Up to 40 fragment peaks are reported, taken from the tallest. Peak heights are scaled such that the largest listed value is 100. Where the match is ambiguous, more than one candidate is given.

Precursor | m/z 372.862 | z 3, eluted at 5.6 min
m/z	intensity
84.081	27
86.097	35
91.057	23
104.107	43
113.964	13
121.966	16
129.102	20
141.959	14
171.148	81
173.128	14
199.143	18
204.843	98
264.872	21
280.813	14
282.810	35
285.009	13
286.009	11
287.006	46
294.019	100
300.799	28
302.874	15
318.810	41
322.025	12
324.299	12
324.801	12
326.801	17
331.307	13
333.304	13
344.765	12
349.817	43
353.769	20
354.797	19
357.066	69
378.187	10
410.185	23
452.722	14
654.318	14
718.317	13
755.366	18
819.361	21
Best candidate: VVVTM(ox)EHSAK
Conf.: fairly high
Competing matches: n/a
Modified residues: oxidation on M5
Chemical formula: C47H81N13O16S
Monoisotopic mass: 1115.5645 Da
Matched intensity: 23%
Bond coverage: 3 of 9
Protein: Succinyl-CoA:3-ketoacid coenzyme A transferase 1, mitochondrial (Oxct1, Q9D0K2)
Residues: 437-446
Neutral mass: 1115.564 Da
Order taken from the database: M5-K10
Peaks accounted for:
84.081	27	Imm-K-17
86.097	35	?
91.057	23	?
104.107	43	?
113.964	13	?
121.966	16	?
129.102	20	y1-18
141.959	14	?
171.148	81	a2
173.128	14	?
199.143	18	b2
204.843	98	?
264.872	21	?
280.813	14	?
282.810	35	?
285.009	13	?
286.009	11	?
287.006	46	?
294.019	100	?
300.799	28	?
302.874	15	?
318.810	41	?
322.025	12	?
324.299	12	?
324.801	12	?
326.801	17	?
331.307	13	?
333.304	13	?
344.765	12	?
349.817	43	?
353.769	20	?
354.797	19	?
357.066	69	?
378.187	10	y7-64^2
410.185	23	y7^2
452.722	14	?
654.318	14	y6-64
718.317	13	y6
755.366	18	y7-64
819.361	21	y7

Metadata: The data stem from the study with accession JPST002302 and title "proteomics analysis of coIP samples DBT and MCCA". The sample analysed here came from Mus musculus. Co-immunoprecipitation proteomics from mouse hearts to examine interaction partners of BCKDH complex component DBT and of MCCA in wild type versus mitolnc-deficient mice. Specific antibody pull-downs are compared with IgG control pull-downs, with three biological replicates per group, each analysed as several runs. Digestion was done with trypsin. Peptides were fragmented with HCD and the spectra were recorded on Q Exactive.